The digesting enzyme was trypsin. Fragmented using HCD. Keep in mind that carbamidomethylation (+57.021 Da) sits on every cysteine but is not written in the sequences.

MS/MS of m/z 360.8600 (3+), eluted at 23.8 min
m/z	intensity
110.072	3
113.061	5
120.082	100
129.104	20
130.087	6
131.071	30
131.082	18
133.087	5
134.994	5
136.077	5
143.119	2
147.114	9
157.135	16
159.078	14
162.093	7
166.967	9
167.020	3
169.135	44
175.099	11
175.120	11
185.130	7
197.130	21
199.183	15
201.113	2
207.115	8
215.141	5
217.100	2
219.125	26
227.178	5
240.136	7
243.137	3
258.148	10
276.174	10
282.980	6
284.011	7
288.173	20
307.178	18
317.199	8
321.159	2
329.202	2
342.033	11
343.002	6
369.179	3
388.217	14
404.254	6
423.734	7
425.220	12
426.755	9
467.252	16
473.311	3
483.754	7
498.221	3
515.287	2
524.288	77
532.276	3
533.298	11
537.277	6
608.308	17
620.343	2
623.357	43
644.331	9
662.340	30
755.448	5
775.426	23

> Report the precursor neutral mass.
The neutral mass is 1079.558 Da, from (m/z − 1.00728) × 3.

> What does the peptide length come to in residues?
The peptide has 9 residues.

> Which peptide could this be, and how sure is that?
FSALEEKEK
Confidence: confident

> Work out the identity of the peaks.
120.082 = imm F; 129.104 = y1-H2O; 130.087 = y1-NH3; 147.114 = y1; 207.115 = a2; 217.100 = b2-H2O; 258.148 = y2-H2O; 388.217 = y6²⁺; 404.254 = y3; 423.734 = y7²⁺; 467.252 = y8²⁺; 515.287 = y4-H2O; 533.298 = y4; 644.331 = y5-H2O; 662.340 = y5; 775.426 = y6

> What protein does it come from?
Myomegalin (PDE4DIP, Q5VU43), residues 496 to 504.

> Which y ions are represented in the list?
y1, y3, y4, y5, y6, y7 and y8.

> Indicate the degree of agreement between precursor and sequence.
Calculated m/z 360.8572 implies an error of +7.6 ppm.

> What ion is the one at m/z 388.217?
m/z 388.217 is y6²⁺: the last 6 residues (LEEKEK), charge 2+.